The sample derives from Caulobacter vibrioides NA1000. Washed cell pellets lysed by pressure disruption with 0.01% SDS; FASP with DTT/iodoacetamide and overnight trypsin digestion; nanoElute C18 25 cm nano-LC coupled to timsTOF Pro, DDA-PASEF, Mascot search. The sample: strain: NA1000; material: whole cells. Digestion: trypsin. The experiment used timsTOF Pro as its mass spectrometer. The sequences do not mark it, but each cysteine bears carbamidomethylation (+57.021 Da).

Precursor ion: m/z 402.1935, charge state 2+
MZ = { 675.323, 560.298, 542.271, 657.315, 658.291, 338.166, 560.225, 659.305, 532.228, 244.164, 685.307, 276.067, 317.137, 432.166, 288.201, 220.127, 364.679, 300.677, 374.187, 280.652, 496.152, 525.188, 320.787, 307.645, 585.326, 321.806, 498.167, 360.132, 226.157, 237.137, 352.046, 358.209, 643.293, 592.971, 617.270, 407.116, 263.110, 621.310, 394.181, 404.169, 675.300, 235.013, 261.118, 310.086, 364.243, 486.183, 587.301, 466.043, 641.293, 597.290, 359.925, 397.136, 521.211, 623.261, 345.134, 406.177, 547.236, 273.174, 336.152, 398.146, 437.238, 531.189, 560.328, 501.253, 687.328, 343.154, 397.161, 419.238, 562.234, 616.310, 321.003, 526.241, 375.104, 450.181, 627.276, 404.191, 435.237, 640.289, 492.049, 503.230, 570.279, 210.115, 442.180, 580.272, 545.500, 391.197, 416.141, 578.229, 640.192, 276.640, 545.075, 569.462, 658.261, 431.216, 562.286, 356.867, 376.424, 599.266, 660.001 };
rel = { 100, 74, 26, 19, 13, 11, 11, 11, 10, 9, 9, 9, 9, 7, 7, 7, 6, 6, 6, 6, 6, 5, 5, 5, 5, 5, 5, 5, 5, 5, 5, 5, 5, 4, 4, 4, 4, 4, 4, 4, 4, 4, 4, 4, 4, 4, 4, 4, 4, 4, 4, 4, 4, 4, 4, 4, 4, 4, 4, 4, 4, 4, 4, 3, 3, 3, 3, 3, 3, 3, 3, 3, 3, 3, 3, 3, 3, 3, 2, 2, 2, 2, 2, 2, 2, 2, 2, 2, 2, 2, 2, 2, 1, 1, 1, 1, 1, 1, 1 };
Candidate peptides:
#1 GADCRPK | 0.60
Neutral mass: 802.372 Da
Peak annotations: y2+ +PK (244.164), y4+ +CR (560.298), y4++ (280.652), y5+ +D (675.323), y5++ (338.166), b5+ (560.225), y2-H2O+ (226.157), y5-H2O+ (657.315), y6-H2O++ (364.679), a5+ (532.228), int DC (276.067), int CR (317.137), int DCR (432.166)